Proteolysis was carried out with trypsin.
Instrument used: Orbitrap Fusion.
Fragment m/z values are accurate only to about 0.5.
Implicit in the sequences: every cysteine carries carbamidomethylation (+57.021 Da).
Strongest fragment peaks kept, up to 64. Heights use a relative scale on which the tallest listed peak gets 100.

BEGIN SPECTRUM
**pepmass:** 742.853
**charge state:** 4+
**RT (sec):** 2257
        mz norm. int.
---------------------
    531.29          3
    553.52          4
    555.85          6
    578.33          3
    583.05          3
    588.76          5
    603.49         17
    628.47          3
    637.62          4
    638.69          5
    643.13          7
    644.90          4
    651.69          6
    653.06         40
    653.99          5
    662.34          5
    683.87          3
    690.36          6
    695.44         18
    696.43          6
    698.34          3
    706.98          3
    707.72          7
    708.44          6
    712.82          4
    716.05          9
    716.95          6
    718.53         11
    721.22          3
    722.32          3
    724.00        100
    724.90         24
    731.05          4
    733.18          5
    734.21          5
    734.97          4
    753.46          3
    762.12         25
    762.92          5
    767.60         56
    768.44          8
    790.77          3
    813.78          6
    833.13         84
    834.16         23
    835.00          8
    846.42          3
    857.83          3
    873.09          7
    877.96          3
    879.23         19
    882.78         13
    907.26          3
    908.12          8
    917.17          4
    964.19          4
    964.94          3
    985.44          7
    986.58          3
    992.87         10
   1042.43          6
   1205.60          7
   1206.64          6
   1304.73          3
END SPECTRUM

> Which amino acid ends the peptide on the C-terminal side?
R, arginine.

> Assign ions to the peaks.
531.29 b5, 603.49 b11(2+), 653.06 b12(2+), 695.44 y12(2+) or y19(3+), 718.53 b13(2+), 724.00 y13(2+), 762.12 b14(2+), 767.60 y14(2+), 833.13 y15(2+), 879.23 y24(3+), 882.78 y16(2+), 985.44 b9, 986.58 b9 13C, 992.87 y18(2+), 1205.60 b11, 1206.64 b11 13C

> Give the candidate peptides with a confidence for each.
GYNPVNQIVGYVMSGDPTYITSHNDAR
Est. probability: 99%

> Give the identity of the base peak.
That's y13(2+) at m/z 724.00, in other words the last 13 residues (GDPTYITSHNDAR), charge 2+.

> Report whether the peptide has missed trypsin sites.
No site was missed.

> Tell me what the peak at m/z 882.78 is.
m/z 882.78 is due to y16(2+), that is, the last 16 residues (VMSGDPTYITSHNDAR), charge 2+.